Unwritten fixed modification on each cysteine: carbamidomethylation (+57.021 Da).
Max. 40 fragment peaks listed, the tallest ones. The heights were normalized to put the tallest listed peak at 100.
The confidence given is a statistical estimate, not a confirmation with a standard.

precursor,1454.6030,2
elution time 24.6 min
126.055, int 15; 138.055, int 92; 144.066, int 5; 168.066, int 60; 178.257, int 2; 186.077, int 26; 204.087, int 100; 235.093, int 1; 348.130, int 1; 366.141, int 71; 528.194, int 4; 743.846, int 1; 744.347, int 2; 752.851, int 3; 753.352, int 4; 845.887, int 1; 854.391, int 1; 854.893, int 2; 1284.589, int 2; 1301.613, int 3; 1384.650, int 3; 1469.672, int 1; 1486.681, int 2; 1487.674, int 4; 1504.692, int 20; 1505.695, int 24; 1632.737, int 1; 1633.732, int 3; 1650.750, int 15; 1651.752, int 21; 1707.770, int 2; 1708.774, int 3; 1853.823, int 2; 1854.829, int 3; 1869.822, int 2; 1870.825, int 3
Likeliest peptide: unassigned
Measured neutral mass: 2907.191 Da

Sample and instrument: The biological material was derived from Homo sapiens. HA/SBP-tagged ACAD10 affinity-purified from HepG2 lysate with anti-HA or streptavidin beads; S-Trap digestion with trypsin/LysC; nano-LC reversed-phase C18 gradient; Orbitrap Fusion Lumos DDA with HCD, Orbitrap MS1/MS2; Proteome Discoverer Sequest search. The sample: material: cell lysate affinity pull-down; extract: anti-HA pull-down. The mass spectrometer used was Orbitrap Fusion Lumos, with HCD as the fragmentation method.